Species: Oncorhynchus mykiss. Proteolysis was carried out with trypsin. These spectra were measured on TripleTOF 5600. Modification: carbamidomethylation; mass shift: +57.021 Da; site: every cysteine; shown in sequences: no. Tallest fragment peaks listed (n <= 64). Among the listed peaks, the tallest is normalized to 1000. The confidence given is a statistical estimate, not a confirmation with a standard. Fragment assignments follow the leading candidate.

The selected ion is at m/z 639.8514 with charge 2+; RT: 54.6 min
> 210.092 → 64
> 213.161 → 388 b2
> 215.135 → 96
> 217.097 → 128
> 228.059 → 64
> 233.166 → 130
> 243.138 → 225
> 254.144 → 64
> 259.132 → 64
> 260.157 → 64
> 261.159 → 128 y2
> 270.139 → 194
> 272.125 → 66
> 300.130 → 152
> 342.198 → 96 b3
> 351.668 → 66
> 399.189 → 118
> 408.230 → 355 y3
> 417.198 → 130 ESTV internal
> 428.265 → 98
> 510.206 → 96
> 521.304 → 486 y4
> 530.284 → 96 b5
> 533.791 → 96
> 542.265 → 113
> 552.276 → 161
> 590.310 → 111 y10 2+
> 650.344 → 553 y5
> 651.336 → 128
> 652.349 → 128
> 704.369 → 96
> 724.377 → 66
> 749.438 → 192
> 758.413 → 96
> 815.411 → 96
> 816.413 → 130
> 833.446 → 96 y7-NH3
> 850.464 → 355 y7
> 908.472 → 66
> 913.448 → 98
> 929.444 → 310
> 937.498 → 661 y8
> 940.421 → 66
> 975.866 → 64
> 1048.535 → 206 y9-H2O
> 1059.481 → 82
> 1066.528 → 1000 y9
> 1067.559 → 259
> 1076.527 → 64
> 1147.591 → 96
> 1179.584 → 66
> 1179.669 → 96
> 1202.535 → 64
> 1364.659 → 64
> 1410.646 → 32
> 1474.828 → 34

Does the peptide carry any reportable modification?
Modifications to report: none.

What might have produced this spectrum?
{"VLESTVEIFNK": "99%"}

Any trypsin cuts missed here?
Count: 0.

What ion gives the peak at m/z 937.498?
The peak at m/z 937.498 is assigned to y8, which represents the last 8 residues (STVEIFNK), charge 1+.

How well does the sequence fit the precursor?
The computed m/z is 639.8506; the error is therefore +1.2 ppm.

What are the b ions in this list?
b2, b3 and b5.